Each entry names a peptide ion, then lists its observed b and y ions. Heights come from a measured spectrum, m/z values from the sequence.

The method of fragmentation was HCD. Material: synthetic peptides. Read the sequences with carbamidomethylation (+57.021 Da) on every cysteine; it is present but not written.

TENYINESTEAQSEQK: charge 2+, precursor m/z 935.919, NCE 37
147.113[112] y1
231.098[999] b2
275.171[198] y2
345.140[955] b3
404.214[119] y3
491.246[518] y4
508.204[330] b4
619.305[213] y5
621.288[48] b5
690.342[374] y6
819.384[110] y7
920.432[182] y8
1007.464[307] y9
1136.507[124] y10
1250.550[270] y11
1363.634[81] y12

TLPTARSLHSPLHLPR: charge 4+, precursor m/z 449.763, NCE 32
175.119[164] y1
215.139[270] b2
261.661[289] y4^2
272.172[231] y2
318.203[42] y5^2
366.729[385] y6^2
385.256[207] y3
410.245[245] y7^2
461.937[55] y12^3
478.775[35] y8^2
495.620[191] y13^3
522.315[999] y4
527.971[995] y14^3
635.399[117] y5
692.402[60] y12^2
732.452[558] y6
742.926[148] y13^2
819.484[126] y7

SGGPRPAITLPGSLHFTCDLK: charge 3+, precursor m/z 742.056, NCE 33
145.061[26] b2
147.113[422] y1
260.197[683] y2
312.167[38] b7^2
368.709[53] b8^2
375.224[53] y3
419.233[165] b9^2
455.236[117] b5
460.718[213] y7^2
475.775[42] b10^2
517.260[31] y8^2
535.254[111] y4
552.812[22] b12^2
560.776[58] y9^2
589.287[62] y10^2
596.328[30] b13^2
623.326[237] b7
636.302[298] y5
637.814[662] y11^2
694.356[46] y12^2
721.399[196] b15^2
736.410[408] b8
783.371[541] y6
794.933[98] b16^2
836.940[29] y15^2
837.458[864] b9
845.457[79] b17^2
920.429[435] y7
925.473[38] b18^2
950.542[999] b10
982.986[390] b19^2
1033.514[103] y8
1039.528[20] b20^2
1104.616[62] b12
1120.546[53] y9
1177.567[162] y10
1191.648[135] b13
1274.620[614] y11
1304.732[309] b14
1387.704[49] y12

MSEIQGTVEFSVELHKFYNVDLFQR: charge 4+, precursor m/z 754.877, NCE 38
175.119[518] y1
219.080[208] b2
303.178[165] y2
348.122[422] b3
450.246[278] y3
461.206[110] b4
563.330[675] y4
665.351[104] y10^2
678.357[535] y5
733.881[176] y11^2
777.425[135] y6
844.403[79] b15^2
854.944[96] y13^2
856.421[81] b22^3
891.468[363] y7
947.994[143] y15^2
1021.528[156] y16^2
1054.532[601] y8
1086.050[105] y17^2
1201.600[999] y9
1329.695[574] y10
1466.754[229] y11

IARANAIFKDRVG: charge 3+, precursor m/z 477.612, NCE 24
175.108[47] y2
185.128[37] b2
263.658[19] b5^2
287.669[155] y5^2
299.177[191] b6^2
331.209[59] y3
341.230[19] b3
355.719[101] b7^2
361.203[532] y6^2
417.745[78] y7^2
446.236[380] y4
453.264[65] y8^2
493.301[14] b9^2
526.310[62] b5
545.804[39] y10^2
550.814[60] b10^2
574.331[504] y5
597.347[999] b6
623.854[17] y11^2
659.373[97] y12^2
710.431[412] b7
721.399[879] y6
834.483[21] y7
857.499[118] b8

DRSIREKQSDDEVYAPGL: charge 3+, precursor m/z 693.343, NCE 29
132.102[20] y1
189.123[26] y2
286.176[999] y3
357.213[79] y4
550.794[10] b9^2
608.307[114] b10^2
628.353[24] b5
665.821[165] b11^2
730.342[159] b12^2
779.876[165] b13^2
803.889[27] y14^2
860.431[22] y15^2
861.408[332] b14^2
896.927[804] b15^2
973.964[27] b17^2

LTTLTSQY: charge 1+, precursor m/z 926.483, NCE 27
182.081[14] y1
215.139[616] b2
310.140[690] y2
316.187[999] b3
397.172[400] y3
429.271[505] b4
498.219[673] y4
530.318[841] b5
611.304[290] y5
617.350[273] b6
712.351[240] y6
745.409[460] b7
813.399[51] y7